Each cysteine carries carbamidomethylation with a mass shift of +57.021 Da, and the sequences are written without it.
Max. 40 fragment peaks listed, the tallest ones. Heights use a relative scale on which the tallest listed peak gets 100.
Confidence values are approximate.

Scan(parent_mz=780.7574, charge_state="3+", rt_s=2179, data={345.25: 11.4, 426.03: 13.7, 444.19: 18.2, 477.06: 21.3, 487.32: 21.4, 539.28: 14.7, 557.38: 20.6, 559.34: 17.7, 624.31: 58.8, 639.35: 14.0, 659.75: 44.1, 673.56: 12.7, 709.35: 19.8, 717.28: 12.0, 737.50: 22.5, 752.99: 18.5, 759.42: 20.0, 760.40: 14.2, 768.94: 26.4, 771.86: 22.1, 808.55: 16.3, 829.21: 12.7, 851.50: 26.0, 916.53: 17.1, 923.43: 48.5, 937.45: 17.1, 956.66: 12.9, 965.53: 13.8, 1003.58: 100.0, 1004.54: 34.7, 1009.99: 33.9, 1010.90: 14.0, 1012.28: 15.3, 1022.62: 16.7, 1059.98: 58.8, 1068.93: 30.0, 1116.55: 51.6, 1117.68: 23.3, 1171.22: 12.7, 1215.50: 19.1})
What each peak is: 1003.58 is b19-18^2+, 1059.98 is b20-18^2+, 923.43 is y8, 659.75 is b13^2+, 1068.93 is b20^2+, 851.50 is y16^2+, 709.35 is b14^2+, 1022.62 is y9, 639.35 is b6, 965.53 is y18^2+, 956.66 is y18-18^2+
Proposed sequence: AIIINNPNNPTGVVYDVQTLGK (possible, 60%)

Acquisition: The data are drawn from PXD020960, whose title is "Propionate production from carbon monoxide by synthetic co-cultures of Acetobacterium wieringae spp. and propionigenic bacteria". Species in the dataset: Acetobacterium wieringae and Anaerotignum neopropionicum DSM 3847. Conditions of this sample: strain: Acetobacterium wieringae strain JM + Anaerotignum neopropionicum DSM 3847; material: cell pellet; treatment: carbon monoxide with 20 mM acetate; medium: basal medium with 1 mM formate, 0.1 g/L yeast extract, 20 mM acetate, CO/N2/CO2 (50:30:20) headspace; time: day 4; extract: SDS lysate, in-gel trypsin digest; fraction: gel slice 2. Enzyme used for proteolysis: trypsin. Which instrument and fragmentation? LTQ Orbitrap and CID. Fragment tolerance: 0.5 m/z.